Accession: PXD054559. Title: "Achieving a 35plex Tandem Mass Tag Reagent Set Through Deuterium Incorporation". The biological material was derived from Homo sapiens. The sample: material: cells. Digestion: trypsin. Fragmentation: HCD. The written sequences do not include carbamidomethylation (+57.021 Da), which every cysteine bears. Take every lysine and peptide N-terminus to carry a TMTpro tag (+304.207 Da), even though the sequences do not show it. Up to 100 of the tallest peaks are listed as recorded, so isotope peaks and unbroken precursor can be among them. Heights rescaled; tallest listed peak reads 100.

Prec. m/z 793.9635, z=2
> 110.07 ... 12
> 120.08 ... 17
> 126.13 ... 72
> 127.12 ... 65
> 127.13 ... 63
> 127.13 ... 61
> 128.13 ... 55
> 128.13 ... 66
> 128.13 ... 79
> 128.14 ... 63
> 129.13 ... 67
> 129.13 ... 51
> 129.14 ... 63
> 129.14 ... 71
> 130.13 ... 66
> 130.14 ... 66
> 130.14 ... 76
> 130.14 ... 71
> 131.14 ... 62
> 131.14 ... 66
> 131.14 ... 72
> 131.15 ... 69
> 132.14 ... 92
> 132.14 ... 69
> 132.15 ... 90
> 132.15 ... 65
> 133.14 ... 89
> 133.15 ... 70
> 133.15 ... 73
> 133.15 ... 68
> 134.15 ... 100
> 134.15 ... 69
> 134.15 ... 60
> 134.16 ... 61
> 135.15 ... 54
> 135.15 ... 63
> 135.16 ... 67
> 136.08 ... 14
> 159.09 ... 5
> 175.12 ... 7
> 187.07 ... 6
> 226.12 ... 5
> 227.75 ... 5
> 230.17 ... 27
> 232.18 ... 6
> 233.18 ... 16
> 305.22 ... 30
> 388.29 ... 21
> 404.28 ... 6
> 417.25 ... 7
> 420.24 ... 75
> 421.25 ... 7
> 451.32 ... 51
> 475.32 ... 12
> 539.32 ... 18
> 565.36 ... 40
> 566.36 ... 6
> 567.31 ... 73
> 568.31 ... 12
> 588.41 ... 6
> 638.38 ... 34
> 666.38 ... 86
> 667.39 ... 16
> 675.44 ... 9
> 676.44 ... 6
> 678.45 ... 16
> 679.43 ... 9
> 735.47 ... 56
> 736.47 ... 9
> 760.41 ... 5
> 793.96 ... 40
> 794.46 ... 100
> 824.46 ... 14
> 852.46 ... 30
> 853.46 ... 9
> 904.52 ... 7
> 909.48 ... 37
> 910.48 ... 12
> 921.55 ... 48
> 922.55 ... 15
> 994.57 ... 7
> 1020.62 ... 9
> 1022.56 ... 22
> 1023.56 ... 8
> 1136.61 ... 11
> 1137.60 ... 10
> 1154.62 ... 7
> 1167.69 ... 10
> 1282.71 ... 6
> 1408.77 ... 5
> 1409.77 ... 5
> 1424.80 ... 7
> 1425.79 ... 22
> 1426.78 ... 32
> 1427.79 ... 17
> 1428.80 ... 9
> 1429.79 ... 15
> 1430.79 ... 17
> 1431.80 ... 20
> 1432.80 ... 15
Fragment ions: 451.32 -> y1; 565.36 -> y2; 678.45 -> y3; 735.47 -> y4; 921.55 -> y5; 1020.62 -> y6; 1167.69 -> y7; 420.24 -> b1; 567.31 -> b2; 666.38 -> b3; 852.46 -> b4; 909.48 -> b5; 1022.56 -> b6; 1136.61 -> b7; 904.52 -> y5-NH3; 539.32 -> a2; 638.38 -> a3; 824.46 -> a4; 994.57 -> a6; 793.96 -> prec++; 120.08 -> imm(F); 159.09 -> imm(W); 305.22 -> tag ion; 126.13 -> reporter ion; 127.12 -> reporter ion; 127.13 -> reporter ion; 127.13 -> reporter ion; 128.13 -> reporter ion; 128.13 -> reporter ion; 128.13 -> reporter ion; 128.14 -> reporter ion; 129.13 -> reporter ion; 129.13 -> reporter ion; 129.14 -> reporter ion; 129.14 -> reporter ion; 130.13 -> reporter ion; 130.14 -> reporter ion; 130.14 -> reporter ion; 130.14 -> reporter ion; 131.14 -> reporter ion; 131.14 -> reporter ion; 131.14 -> reporter ion; 131.15 -> reporter ion; 132.14 -> reporter ion; 132.14 -> reporter ion; 132.15 -> reporter ion; 132.15 -> reporter ion; 133.14 -> reporter ion; 133.15 -> reporter ion; 133.15 -> reporter ion; 133.15 -> reporter ion; 134.15 -> reporter ion; 134.15 -> reporter ion; 134.15 -> reporter ion; 134.16 -> reporter ion; 135.15 -> reporter ion; 135.15 -> reporter ion; 135.16 -> reporter ion; 421.25 -> b1 isotope; 568.31 -> b2 isotope; 667.39 -> b3 isotope; 736.47 -> y4 isotope; 853.46 -> b4 isotope; 910.48 -> b5 isotope; 922.55 -> y5 isotope; 1023.56 -> b6 isotope
Plausible peptides:
  DFVWGLNK (confidence 0.99)
Modifications: only the fixed ones
Elemental formula: C63[13C]14H117N13[15N]4O18
Intensity explained: 87%
Bond coverage: 7 of 7
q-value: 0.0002
From protein: Protein kinase C delta type (PRKCD, Q05655)
Taxon: Homo sapiens
Order not fixed by the main ion series: none